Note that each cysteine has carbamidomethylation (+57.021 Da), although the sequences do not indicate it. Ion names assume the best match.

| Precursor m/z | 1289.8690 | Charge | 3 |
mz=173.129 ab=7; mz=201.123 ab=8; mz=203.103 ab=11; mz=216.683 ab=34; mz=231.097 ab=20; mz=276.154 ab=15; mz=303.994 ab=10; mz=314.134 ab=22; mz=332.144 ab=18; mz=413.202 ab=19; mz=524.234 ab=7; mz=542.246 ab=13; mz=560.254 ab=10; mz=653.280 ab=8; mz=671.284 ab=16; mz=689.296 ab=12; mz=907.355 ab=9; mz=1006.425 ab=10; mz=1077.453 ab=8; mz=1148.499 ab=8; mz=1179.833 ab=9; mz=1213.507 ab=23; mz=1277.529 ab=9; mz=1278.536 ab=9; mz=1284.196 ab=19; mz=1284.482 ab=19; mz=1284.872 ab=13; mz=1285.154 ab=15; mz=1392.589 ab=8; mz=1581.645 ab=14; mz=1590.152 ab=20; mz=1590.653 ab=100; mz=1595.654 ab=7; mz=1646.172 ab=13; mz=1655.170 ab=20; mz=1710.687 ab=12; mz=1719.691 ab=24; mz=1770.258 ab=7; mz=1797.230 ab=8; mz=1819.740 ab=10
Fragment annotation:
  276.154 y2 +EK
  907.355 y7
  1006.425 y8 +V
  1077.453 y9 +A
  1148.499 y10 +A
  1277.529 y11 +E
  1590.152 y28^2+
  231.097 b2 +TE
  332.144 b3 +T
  560.254 b5 +VE
  689.296 b6 +E
  1581.645 y28-17^2+
  1646.172 y29-17^2+
  1710.687 y30-17^2+
  314.134 b3-18
  413.202 b4-18
  542.246 b5-18
  671.284 b6-18
  203.103 a2
  1284.196 parent-17^3+
  173.129 int(TV-28)
  201.123 int(TV)
  1278.536 y11 13C
Best hit: TETVEEPAEEEEAAKEDKEESDDEAAVEEEEDEK
Assignment confidence: highly likely, 90%
Other candidates: -
Error: -0.5 ppm
Intensity explained: 48%
Cleavages seen: 10 of 33
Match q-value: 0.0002
From protein: Endoplasmin (HSP90B1, Q95M18)
Location: 286-319
Residues the ladder does not order: T1-E2, V4-E5, P7-D23, E28-D32, E33-K34

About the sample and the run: The sample material stems from Bos taurus. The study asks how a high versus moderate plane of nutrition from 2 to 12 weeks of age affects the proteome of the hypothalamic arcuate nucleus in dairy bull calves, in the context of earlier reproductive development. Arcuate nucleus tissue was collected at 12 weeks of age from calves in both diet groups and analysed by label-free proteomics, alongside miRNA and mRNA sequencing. Conditions of this sample: material: hypothalamic arcuate nucleus. For digestion, trypsin was used. Spectra from Q Exactive HF, fragmentation method HCD.